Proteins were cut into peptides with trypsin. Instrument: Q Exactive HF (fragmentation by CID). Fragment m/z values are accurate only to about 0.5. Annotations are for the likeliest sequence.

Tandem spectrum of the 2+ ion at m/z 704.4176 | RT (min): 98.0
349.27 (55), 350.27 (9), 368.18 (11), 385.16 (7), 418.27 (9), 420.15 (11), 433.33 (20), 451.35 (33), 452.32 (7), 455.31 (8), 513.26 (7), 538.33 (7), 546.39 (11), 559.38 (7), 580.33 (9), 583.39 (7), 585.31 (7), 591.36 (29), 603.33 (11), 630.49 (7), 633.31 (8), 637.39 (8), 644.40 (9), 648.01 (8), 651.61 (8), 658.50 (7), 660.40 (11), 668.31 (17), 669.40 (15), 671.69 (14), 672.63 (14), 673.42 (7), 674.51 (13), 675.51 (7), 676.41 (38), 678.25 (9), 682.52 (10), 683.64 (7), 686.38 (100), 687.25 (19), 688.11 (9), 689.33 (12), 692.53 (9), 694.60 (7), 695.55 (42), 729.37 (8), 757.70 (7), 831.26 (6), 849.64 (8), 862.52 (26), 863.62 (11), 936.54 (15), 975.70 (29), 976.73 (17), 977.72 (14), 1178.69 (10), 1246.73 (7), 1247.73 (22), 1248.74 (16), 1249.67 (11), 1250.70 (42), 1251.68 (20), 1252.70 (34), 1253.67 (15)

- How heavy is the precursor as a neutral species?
  1406.821 Da, found by subtracting 1.00728 from the m/z and multiplying the difference by 2.

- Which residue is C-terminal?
  R = arginine.

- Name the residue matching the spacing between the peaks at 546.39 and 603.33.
  gap=56.94; residue=glycine (G); residue mass=57.02

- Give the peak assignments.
  b1	433.33
y4-NH3	455.31
b2	546.39
y5	559.38
b3-H2O	585.31
b3	603.33
a4	674.51
y6-NH3	689.33
parent-H2O^2+	695.55
b5	849.64
y8	862.52
y8 iso1	863.62
b6	936.54
y9	975.70
y9 iso1	976.73

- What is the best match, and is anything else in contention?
  (tmtpro)-QIGVFSPSLR
Certainty: 95%
Other candidates: none in contention